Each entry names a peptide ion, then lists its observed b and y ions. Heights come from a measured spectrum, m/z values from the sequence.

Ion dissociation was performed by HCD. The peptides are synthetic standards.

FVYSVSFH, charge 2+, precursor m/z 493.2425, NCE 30
156.077; I=61 (y(1)) | 247.144; I=46 (b(2)) | 303.145; I=29 (y(2)) | 370.174; I=3 (y(6)^2) | 390.177; I=37 (y(3))
410.207; I=1 (b(3)) | 489.246; I=20 (y(4)) | 576.278; I=40 (y(5)) | 739.341; I=100 (y(6)) | 838.409; I=9 (y(7))

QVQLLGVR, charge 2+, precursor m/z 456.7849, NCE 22
175.119; I=10 (y(1)) | 228.134; I=22 (b(2)) | 274.187; I=5 (y(2)) | 331.209; I=100 (y(3)) | 343.221; I=12 (y(6)^2)
356.193; I=6 (b(3)) | 392.756; I=1 (y(7)^2) | 444.293; I=69 (y(4)) | 469.277; I=4 (b(4)) | 557.377; I=47 (y(5))
582.361; I=2 (b(5)) | 685.436; I=65 (y(6)) | 784.504; I=4 (y(7))

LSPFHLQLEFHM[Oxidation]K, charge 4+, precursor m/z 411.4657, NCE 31
147.113; I=15 (y(1)) | 201.123; I=100 (b(2)) | 289.641; I=28 (y(4)^2) | 294.148; I=92 (y(2)) | 298.176; I=35 (b(3))
400.206; I=14 (y(9)^3) | 431.207; I=78 (y(3)) | 481.580; I=20 (y(11)^3) | 578.276; I=78 (y(4)) | 582.303; I=28 (b(5))
599.805; I=39 (y(9)^2) | 673.340; I=26 (y(10)^2) | 707.318; I=43 (y(5)) | 820.402; I=48 (y(6)) | 948.461; I=21 (y(7))
1061.545; I=17 (y(8))

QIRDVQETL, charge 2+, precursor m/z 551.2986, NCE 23
132.102; I=23 (y(1)) | 233.150; I=81 (y(2)) | 242.150; I=4 (b(2)) | 362.192; I=19 (y(3)) | 370.706; I=12 (b(6)^2)
398.251; I=4 (b(3)) | 435.227; I=63 (b(7)^2) | 485.751; I=100 (b(8)^2) | 490.251; I=6 (y(4)) | 513.278; I=2 (b(4))
612.346; I=17 (b(5)) | 740.405; I=48 (b(6)) | 860.447; I=12 (y(7)) | 869.448; I=98 (b(7)) | 970.495; I=21 (b(8))

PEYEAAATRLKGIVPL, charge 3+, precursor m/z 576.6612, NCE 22
227.103; I=23 (b(2)) | 229.155; I=85 (y(2)) | 328.223; I=5 (y(3)) | 390.166; I=3 (b(3)) | 519.209; I=4 (b(4))
569.869; I=2 (y(11)^2) | 590.246; I=3 (b(5)) | 605.388; I=4 (y(12)^2) | 615.828; I=2 (b(11)^2) | 644.338; I=2 (b(12)^2)
661.283; I=2 (b(6)) | 669.909; I=7 (y(13)^2) | 700.880; I=12 (b(13)^2) | 732.320; I=2 (b(7)) | 750.414; I=100 (b(14)^2)
751.440; I=59 (y(14)^2) | 815.962; I=12 (y(15)^2)

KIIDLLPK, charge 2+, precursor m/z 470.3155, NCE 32
147.113; I=10 (y(1)) | 242.186; I=6 (b(2)) | 244.166; I=100 (y(2)) | 355.270; I=4 (b(3)) | 357.250; I=7 (y(3))
583.381; I=12 (b(5)) | 585.361; I=9 (y(5)) | 696.465; I=13 (b(6)) | 698.445; I=42 (y(6)) | 811.529; I=19 (y(7))

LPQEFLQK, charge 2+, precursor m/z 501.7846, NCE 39
147.113; I=87 (y(1)) | 211.144; I=20 (b(2)) | 275.171; I=66 (y(2)) | 339.203; I=7 (b(3)) | 388.255; I=56 (y(3))
445.243; I=100 (y(7)^2) | 468.245; I=21 (b(4)) | 535.324; I=62 (y(4)) | 615.314; I=56 (b(5)) | 664.366; I=80 (y(5))
792.425; I=71 (y(6)) | 889.478; I=31 (y(7))

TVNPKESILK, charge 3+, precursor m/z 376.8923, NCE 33
147.113; I=71 (y(1)) | 201.123; I=27 (b(2)) | 260.197; I=39 (y(2)) | 295.181; I=4 (y(5)^2) | 315.166; I=4 (b(3))
359.229; I=6 (y(6)^2) | 373.281; I=8 (y(3)) | 407.755; I=100 (y(7)^2) | 460.313; I=20 (y(4)) | 464.777; I=18 (y(8)^2)
514.311; I=4 (y(9)^2) | 589.356; I=53 (y(5)) | 669.357; I=12 (b(6)) | 717.451; I=37 (y(6)) | 756.389; I=4 (b(7))
814.503; I=57 (y(7))

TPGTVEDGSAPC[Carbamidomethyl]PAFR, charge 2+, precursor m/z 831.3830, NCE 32
175.119; I=17 (y(1)) | 199.108; I=14 (b(2)) | 256.129; I=27 (b(3)) | 322.187; I=9 (y(2)) | 357.177; I=24 (b(4))
456.245; I=8 (b(5)) | 490.277; I=26 (y(4)) | 650.308; I=10 (y(5)) | 700.315; I=7 (b(7)) | 747.361; I=83 (y(6))
780.859; I=33 (y(15)^2) | 818.398; I=29 (y(7)) | 905.430; I=18 (y(8)) | 915.405; I=3 (b(10)) | 962.451; I=83 (y(9))
1077.478; I=64 (y(10)) | 1206.521; I=100 (y(11)) | 1305.589; I=45 (y(12)) | 1406.637; I=14 (y(13)) | 1463.658; I=30 (y(14))

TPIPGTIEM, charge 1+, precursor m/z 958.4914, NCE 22
312.192; I=2 (b(3)) | 466.266; I=1 (b(5)) | 567.314; I=5 (b(6)) | 647.307; I=100 (y(6)) | 680.398; I=14 (b(7))
760.391; I=9 (y(7)) | 809.440; I=10 (b(8)) | 857.444; I=1 (y(8))